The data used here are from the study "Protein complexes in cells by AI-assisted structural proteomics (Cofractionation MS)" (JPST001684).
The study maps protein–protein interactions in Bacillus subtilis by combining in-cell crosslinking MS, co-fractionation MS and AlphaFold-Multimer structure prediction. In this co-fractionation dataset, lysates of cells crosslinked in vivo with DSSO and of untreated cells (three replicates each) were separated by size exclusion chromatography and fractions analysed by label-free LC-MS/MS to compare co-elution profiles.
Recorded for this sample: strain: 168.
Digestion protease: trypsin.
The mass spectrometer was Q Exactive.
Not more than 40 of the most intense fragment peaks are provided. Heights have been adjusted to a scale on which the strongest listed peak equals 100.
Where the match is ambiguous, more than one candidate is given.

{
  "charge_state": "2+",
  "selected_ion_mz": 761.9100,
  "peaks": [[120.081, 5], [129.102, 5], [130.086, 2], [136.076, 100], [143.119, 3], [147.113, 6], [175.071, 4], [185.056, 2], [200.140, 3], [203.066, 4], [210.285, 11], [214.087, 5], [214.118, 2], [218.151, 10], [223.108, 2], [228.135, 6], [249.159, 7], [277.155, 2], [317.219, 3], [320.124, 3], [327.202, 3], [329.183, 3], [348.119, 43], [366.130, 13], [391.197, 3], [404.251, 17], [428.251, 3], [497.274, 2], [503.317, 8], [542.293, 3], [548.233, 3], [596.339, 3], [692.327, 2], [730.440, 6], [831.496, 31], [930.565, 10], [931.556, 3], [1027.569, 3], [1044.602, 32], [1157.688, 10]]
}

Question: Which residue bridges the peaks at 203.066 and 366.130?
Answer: The gap equals 163.064 and corresponds to tyrosine (Y), which has a residue mass of 163.063.

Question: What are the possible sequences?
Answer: DSYLNVTNIVSVAK, near certain

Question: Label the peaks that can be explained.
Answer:
  129.102 y1-18
  130.086 y1-17
  136.076 imm. Y
  147.113 y1
  175.071 a2
  185.056 b2-18
  200.140 y2-18
  203.066 b2
  214.118 internal-NV
  218.151 y2
  228.135 internal-LN
  249.159 internal-YL-28
  277.155 internal-YL
  317.219 y3
  327.202 internal-LNV
  329.183 internal-TNI
  348.119 b3-18
  366.130 b3
  391.197 internal-YLN
  404.251 y4
  428.251 internal-LNVT
  503.317 y5
  692.327 b6
  730.440 y7
  831.496 y8
  930.565 y9
  1027.569 y10-17
  1044.602 y10
  1157.688 y11

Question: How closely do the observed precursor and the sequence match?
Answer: theoretical_mz=761.9092; error=+1.0 ppm.

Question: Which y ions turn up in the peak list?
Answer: y1, y2, y3, y4, y5, y7, y8, y9, y10 and y11.

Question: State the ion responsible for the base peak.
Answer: That peak, m/z 136.076, is imm. Y: the immonium ion of tyrosine.

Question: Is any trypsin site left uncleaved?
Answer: No, none.